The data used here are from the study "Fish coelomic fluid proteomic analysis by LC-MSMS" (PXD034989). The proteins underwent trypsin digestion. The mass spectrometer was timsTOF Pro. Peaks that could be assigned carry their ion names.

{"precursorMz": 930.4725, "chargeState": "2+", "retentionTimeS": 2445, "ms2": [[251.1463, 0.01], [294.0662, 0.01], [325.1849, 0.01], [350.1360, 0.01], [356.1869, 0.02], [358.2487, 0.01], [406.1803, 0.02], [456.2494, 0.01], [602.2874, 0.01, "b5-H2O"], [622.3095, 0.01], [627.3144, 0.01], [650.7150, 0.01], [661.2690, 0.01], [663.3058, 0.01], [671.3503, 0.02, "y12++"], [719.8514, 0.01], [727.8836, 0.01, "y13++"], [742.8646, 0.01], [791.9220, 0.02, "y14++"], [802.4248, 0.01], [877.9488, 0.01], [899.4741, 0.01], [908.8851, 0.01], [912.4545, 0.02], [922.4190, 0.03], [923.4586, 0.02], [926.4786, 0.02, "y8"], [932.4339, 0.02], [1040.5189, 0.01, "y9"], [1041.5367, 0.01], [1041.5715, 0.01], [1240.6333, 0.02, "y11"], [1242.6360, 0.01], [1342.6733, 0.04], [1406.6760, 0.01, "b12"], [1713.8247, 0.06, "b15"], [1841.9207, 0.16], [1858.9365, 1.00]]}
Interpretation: YNQLTSINSHTFHGLK (highly likely, 90%)
Calculated mass: 1858.9326 Da; Mass error: -1.2 ppm; Matched intensity: 10%; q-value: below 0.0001; Neutral mass: 1858.930 Da; Order not fixed by the main ion series: Y1-N2, S6-I7, S9-F12, H13-L15